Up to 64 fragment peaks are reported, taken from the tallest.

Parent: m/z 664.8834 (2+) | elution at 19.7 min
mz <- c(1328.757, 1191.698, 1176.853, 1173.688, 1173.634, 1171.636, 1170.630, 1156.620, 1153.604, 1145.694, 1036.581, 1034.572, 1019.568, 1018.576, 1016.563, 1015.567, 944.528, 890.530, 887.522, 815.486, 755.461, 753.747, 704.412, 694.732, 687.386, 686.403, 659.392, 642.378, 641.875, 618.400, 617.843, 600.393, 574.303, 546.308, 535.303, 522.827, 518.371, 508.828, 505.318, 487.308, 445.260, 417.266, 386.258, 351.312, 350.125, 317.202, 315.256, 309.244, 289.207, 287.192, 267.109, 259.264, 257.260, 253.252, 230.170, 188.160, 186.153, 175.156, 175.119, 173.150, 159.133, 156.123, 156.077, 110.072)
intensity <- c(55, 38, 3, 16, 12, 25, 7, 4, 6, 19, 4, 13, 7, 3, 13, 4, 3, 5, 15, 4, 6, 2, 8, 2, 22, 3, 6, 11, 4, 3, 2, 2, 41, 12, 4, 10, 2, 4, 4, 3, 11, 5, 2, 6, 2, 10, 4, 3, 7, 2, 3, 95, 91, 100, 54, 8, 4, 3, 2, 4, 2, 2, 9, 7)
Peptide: (+229.16)-SQEIK(+229.16)EH
Chance of being right: 0.98
Alternative assignments: none
PTMs: a TMT 6/10/11-plex tag on the N-terminus and a TMT 6/10/11-plex tag on K5 | Elemental formula: C52[13C]8H99N13[15N]2O18 | Monoisotopic mass: 1327.7502 Da | Bonds covered: 6 of 6 | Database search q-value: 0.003 | Neutral mass: 1327.752 Da | Specificity: one end was not made by the enzyme | Residues whose order the peaks leave open: none
Peaks accounted for:
1328.76: prec
230.17: tag ion
574.30: b3
687.39: b4
1145.69: a6
1173.69: b6
546.31: a3
445.26: b2
642.38: y3
317.20: b1
522.83: b5^2
156.08: y1
110.07: imm H
289.21: a1
659.39: a4
755.46: y4
417.27: a2
267.11: y2-18
600.39: internal EIK(+229.16)

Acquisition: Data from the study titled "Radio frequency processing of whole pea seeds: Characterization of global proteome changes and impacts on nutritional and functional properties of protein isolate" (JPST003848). Species of origin: Lathyrus oleraceus subsp. oleraceus. Experimental condition: material: seed protein isolate. Cleaved with trypsin. What were the spectra measured on? Q Exactive.